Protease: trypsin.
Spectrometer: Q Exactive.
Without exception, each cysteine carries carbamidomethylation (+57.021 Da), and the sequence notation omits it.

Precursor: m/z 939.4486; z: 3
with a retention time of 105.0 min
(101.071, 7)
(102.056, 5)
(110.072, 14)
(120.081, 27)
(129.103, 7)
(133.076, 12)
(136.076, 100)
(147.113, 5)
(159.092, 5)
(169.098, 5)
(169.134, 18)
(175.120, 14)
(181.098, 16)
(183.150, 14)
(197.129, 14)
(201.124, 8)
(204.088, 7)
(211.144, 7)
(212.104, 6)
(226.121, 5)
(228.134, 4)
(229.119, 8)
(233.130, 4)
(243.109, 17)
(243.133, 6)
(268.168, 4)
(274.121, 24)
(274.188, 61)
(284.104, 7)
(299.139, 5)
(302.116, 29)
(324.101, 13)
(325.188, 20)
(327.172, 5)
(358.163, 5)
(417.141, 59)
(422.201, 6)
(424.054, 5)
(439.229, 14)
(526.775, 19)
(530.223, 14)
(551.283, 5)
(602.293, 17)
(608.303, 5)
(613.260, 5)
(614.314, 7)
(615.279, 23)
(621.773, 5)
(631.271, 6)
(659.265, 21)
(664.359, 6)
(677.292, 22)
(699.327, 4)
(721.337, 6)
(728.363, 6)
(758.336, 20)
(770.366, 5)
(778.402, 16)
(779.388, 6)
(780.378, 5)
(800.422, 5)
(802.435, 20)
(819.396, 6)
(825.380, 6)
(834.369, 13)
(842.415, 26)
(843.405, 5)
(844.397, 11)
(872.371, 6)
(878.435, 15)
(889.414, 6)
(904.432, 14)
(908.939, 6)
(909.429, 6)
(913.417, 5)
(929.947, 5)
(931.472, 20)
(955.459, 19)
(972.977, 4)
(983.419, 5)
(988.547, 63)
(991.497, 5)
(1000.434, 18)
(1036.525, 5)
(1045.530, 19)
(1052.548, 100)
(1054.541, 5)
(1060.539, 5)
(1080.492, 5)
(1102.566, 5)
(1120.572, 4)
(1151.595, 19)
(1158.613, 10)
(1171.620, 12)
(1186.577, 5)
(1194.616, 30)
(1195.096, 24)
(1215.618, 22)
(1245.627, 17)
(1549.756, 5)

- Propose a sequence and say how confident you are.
  DWDLEVNQPVAGNYYPINLGM(+15.99)YTK, almost certain, 99%

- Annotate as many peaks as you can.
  {"101.071": "Q immonium", "102.056": "E immonium", "129.103": "y(1)-H2O", "136.076": "Y immonium", "147.113": "y(1)", "159.092": "W immonium", "228.134": "internal VAG", "243.109": "internal AGN", "274.121": "a(2)", "284.104": "b(2)-H2O", "299.139": "y(5)-H2O 2+", "302.116": "b(2)", "325.188": "internal QPV", "358.163": "internal DLE", "417.141": "b(3)", "439.229": "internal VNQP", "526.775": "y(9) 2+", "530.223": "b(4)", "551.283": "y(5)-CH4SO", "602.293": "internal PVAGNY", "608.303": "y(10) 2+", "615.279": "y(5)", "631.271": "a(5)", "659.265": "b(5)", "728.363": "y(6)", "758.336": "b(6)", "778.402": "y(7)-CH4SO", "825.380": "y(7)-NH3", "842.415": "y(7)", "872.371": "b(7)", "908.939": "y(16) 2+", "972.977": "y(17) 2+", "983.419": "b(8)-NH3", "988.547": "y(9)-CH4SO", "1000.434": "b(8)", "1052.548": "y(9)", "1215.618": "y(10)", "1549.756": "y(13)"}

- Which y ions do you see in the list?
  y1, y5, y6, y7, y9, y10, y13, y16 and y17.

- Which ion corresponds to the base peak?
  The peak at m/z 136.076 comes from Y immonium, that is, the immonium ion of tyrosine.

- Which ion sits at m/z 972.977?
  The signal at m/z 972.977 corresponds to y(17) 2+, namely the last 17 residues (QPVAGNYYPINLGMYTK), charge 2+.

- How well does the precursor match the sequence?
  Theoretical m/z = 939.4461, thus error = +2.7 ppm.